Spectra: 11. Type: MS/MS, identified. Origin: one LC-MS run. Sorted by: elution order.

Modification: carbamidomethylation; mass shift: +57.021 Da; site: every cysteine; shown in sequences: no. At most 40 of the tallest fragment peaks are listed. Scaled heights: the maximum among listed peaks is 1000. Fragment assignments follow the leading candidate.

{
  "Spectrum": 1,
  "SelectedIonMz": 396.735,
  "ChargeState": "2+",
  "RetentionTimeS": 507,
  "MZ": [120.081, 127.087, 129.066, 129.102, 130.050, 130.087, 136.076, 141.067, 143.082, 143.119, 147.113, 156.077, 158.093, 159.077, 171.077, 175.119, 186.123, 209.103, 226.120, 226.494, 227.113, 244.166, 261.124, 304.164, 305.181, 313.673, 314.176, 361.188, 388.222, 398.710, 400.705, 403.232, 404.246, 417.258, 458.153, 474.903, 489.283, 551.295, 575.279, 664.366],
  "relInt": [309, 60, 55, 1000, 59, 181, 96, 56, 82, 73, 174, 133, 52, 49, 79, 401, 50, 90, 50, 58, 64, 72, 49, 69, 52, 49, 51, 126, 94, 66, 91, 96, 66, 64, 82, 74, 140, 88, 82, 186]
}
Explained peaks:
- 129.102: y1-H2O
- 130.087: y1-NH3
- 136.076: imm. Y
- 147.113: y1
- 305.181: y3
- 388.222: prec-NH3 2+
- 404.246: y4
- 664.366: y6
Candidate: KPYVASK
Reliability: 95%
Measured neutral mass: 791.455 Da

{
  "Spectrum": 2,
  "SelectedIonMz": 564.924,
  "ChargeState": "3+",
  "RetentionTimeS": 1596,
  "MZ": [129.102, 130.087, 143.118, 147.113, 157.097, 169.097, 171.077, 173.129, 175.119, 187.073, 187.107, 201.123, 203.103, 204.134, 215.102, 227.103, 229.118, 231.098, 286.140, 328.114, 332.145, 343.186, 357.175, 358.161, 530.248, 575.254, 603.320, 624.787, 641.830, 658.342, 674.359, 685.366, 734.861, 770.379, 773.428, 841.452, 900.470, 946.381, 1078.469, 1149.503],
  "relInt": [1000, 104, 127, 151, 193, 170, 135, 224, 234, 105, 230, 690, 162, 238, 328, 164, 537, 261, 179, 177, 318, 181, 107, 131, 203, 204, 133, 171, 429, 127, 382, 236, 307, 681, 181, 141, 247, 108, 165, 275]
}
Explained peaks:
- 129.102: y1-H2O
- 130.087: y1-NH3
- 147.113: y1
- 187.107: y2-NH3
- 204.134: y2
- 575.254: y10 2+
- 1078.469: y9
- 1149.503: y10
Candidate: AEIETADEEERTDGK
Reliability: 90%
From protein: Glucosidase 2 subunit beta (SEUCBS140593_008442, A0ABP0CNM5)
Measured neutral mass: 1691.750 Da

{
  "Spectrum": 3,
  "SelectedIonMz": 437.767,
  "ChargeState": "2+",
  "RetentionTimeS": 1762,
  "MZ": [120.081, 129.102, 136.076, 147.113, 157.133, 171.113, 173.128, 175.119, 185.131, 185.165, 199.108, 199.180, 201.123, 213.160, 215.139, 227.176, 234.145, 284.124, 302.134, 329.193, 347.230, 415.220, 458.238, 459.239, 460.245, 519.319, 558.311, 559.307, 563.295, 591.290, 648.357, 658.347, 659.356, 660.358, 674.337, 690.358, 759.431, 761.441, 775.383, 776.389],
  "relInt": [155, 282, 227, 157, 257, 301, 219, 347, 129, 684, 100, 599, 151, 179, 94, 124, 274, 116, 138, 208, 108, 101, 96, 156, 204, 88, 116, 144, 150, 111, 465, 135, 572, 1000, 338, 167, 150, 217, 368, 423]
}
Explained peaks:
- 129.102: y1-H2O
- 147.113: y1
- 199.180: a2
- 201.123: y4-NH3 2+
- 227.176: b2
- 234.145: y2
- 284.124: int ETA-H2O
- 302.134: int ETA
- 347.230: y3
- 415.220: int IETA
- 519.319: y5
- 648.357: y6
- 761.441: y7
Candidate: IIETAISK
Reliability: 99%
From protein: Bifunctional hydroxyacyl-CoA dehydrogenase/enoyl-CoA hydratase fox2 (FOX2_2, A0ABP0CNH8)
Measured neutral mass: 873.519 Da

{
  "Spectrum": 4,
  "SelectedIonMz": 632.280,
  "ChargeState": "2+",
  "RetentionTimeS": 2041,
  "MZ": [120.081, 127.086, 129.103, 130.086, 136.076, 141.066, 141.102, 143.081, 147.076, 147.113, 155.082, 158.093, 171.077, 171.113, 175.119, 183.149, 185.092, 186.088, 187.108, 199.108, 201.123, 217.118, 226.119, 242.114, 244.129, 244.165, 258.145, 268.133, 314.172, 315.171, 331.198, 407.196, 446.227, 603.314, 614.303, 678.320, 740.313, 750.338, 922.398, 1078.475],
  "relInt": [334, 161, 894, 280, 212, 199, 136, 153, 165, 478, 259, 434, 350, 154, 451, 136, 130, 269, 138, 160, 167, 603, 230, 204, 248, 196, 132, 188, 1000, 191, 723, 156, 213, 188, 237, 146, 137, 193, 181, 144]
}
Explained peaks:
- 129.103: y1-H2O
- 130.086: y1-NH3
- 147.113: y1
- 158.093: a2
- 186.088: b2
- 258.145: y2-H2O
- 407.196: y3
- 750.338: y6
- 1078.475: y9
Candidate: NADNVDEVMEK
Reliability: 90%
From protein: Fatty acid synthase subunit alpha (FAS1_1, A0ABP0B1I3)
Measured neutral mass: 1262.545 Da

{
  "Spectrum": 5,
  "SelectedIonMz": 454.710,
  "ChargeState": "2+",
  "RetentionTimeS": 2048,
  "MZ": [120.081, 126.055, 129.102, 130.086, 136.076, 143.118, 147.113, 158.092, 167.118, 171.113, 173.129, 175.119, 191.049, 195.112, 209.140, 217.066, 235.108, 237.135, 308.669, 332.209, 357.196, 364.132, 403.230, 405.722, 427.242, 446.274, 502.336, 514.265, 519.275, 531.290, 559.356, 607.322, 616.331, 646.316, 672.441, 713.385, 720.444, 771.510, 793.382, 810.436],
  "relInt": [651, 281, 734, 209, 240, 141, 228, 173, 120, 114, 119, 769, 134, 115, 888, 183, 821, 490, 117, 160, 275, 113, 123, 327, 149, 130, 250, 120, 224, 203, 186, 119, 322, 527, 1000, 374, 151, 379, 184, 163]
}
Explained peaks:
- 120.081: imm. F
- 158.092: y1-NH3
- 175.119: y1
- 235.108: a2
- 403.230: y3
- 514.265: y4-NH3
- 531.290: y4
- 646.316: y5
- 793.382: y6
Candidate: DFDQIDR
Reliability: 99%
Measured neutral mass: 907.405 Da
Probably mixed in: HVLILASR, charge 2, m/z 454.79; its peaks: b2 237.135, y4 446.274, y5 559.356, y6 672.441, y7 771.510

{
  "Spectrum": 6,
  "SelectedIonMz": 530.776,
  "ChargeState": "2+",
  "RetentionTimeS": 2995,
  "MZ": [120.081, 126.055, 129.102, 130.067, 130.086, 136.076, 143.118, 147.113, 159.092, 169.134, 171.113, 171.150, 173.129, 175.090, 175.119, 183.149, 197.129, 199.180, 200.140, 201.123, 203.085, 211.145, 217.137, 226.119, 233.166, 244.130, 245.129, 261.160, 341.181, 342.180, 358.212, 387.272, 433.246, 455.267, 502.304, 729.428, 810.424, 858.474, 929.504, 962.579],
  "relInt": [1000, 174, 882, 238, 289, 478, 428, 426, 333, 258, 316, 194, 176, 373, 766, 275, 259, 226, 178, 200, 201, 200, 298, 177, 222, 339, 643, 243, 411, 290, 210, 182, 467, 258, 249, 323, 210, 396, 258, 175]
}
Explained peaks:
- 175.090: a2
- 175.119: y1
- 203.085: b2
- 387.272: y3
- 502.304: y4
- 729.428: y6
- 858.474: y7
- 929.504: y8
Candidate: MAENLDIVR
Reliability: 99%
From protein: Aconitate hydratase, mitochondrial (ACO1, A0ABP0BPQ0)
Measured neutral mass: 1059.537 Da

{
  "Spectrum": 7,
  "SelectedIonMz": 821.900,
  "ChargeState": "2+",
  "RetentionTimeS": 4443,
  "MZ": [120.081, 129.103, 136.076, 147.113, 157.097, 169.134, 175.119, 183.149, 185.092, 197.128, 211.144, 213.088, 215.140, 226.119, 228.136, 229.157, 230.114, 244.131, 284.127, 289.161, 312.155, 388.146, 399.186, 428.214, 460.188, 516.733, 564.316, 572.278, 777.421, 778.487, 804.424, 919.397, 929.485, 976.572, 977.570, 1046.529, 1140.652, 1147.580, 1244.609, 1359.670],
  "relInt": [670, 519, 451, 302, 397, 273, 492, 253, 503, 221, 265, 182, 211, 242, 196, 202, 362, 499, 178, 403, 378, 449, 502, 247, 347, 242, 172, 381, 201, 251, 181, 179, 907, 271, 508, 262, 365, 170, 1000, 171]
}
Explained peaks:
- 120.081: imm. F
- 157.097: a2
- 175.119: y1
- 185.092: b2
- 289.161: y2
- 312.155: int PVD
- 399.186: b4
- 572.278: y5
- 929.485: y8
- 1244.609: y11
Candidate: SPVDPSMPLFPADNR
Reliability: 90%
From protein: Flavin carrier protein 3 (FLC3_1, A0ABP0ASJ0)
Measured neutral mass: 1641.785 Da

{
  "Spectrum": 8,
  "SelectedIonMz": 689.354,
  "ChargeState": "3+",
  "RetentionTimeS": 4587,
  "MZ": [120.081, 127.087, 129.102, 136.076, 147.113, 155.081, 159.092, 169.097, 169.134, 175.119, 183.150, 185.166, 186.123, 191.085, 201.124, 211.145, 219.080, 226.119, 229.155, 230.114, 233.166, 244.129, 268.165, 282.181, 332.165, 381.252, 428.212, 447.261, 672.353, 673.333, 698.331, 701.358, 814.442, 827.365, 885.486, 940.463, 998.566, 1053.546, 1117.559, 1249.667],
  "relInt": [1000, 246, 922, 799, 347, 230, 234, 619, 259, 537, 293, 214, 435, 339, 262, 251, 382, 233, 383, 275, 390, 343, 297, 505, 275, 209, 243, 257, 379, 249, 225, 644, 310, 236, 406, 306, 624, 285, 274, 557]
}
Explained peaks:
- 136.076: imm. Y
- 155.081: b2-CH4SO
- 175.119: y1
- 191.085: a2
- 219.080: b2
- 268.165: b3-CH4SO
- 332.165: b3
- 428.212: int ALQD
- 698.331: y5
- 827.365: y6
- 940.463: y7
- 1053.546: y8
- 1249.667: y10
Candidate: M[Oxidation]ALQDGGKPVLLECLSYR
Reliability: 90%
From protein: 2-oxoisovalerate dehydrogenase subunit alpha (SEUCBS140593_009697, A0ABP0CX04)
Measured neutral mass: 2065.040 Da

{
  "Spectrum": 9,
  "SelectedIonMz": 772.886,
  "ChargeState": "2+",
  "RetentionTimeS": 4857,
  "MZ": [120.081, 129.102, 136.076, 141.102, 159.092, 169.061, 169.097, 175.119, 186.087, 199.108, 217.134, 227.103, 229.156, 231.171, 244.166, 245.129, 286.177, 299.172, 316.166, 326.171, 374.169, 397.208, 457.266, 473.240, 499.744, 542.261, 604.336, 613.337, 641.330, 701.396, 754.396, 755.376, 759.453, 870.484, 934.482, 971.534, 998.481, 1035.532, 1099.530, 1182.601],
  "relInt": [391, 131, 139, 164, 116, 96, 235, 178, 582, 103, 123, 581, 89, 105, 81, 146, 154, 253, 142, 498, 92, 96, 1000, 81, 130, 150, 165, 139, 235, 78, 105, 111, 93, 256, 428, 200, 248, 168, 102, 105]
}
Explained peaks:
- 120.081: imm. F
- 136.076: imm. Y
- 169.061: b2-NH3
- 175.119: y1
- 186.087: b2
- 299.172: b3
- 499.744: y8 2+
- 754.396: y6
- 934.482: y8-CH4SO
- 998.481: y8
- 1035.532: y9-CH4SO
- 1099.530: y9
- 1182.601: y10-CH4SO
Candidate: ANLFTPM[Oxidation]YLM[Oxidation]VGR
Reliability: 99%
Measured neutral mass: 1543.757 Da

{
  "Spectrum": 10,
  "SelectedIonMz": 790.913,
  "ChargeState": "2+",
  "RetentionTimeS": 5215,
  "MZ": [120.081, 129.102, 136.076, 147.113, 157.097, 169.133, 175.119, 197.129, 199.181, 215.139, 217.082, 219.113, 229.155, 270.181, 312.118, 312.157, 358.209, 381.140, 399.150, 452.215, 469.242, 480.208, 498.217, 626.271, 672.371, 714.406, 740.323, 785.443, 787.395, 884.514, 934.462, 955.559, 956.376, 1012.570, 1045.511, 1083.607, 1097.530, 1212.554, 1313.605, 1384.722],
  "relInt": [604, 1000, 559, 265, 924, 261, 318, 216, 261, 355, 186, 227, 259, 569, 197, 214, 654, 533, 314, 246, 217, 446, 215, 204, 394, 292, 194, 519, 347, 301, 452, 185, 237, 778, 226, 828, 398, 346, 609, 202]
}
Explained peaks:
- 120.081: imm. F
- 175.119: y1
- 312.118: b3
- 381.140: b4-H2O
- 399.150: b4
- 480.208: b5-H2O
- 498.217: b5
- 626.271: b7
- 714.406: y6
- 785.443: y7
- 884.514: y8
- 955.559: y9
- 1012.570: y10
- 1083.607: y11
Candidate: [Gln->pyro-Glu]-QEASVAGAVAAAHFIR
Reliability: 99%
From protein: Fructose-bisphosphate aldolase (FBA1, A0ABP0DJ61)
Measured neutral mass: 1579.811 Da

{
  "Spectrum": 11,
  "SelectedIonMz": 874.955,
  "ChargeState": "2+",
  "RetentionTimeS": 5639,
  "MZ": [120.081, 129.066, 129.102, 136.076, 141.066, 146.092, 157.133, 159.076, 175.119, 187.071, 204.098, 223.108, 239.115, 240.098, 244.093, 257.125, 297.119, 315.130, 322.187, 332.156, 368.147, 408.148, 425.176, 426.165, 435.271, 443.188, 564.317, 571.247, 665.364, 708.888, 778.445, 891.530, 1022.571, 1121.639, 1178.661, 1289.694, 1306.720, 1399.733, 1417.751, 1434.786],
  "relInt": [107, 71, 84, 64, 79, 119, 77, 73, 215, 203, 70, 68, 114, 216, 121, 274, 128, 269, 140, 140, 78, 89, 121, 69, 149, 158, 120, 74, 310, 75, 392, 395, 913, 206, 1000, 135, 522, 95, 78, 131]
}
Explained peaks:
- 120.081: imm. F
- 159.076: a2
- 175.119: y1
- 187.071: b2
- 244.093: int DQ
- 257.125: int QQ
- 297.119: b3-H2O
- 315.130: b3
- 322.187: y2
- 425.176: b4-H2O
- 426.165: b4-NH3
- 435.271: y3
- 443.188: b4
- 564.317: y4
- 571.247: b5
- 665.364: y5
- 708.888: y12-H2O 2+
- 778.445: y6
- 891.530: y7
- 1022.571: y8
- 1121.639: y9
- 1178.661: y10
- 1289.694: y11-NH3
- 1306.720: y11
- 1417.751: y12-NH3
- 1434.786: y12
Candidate: ADQQQGVMLLTEIFR
Reliability: 99%
Measured neutral mass: 1747.895 Da

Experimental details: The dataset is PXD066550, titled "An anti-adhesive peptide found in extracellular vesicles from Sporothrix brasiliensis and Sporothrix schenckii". Sample from Sporothrix sp. Proteins were proteolysed with trypsin. Run on Orbitrap Exploris 480, fragmented with HCD.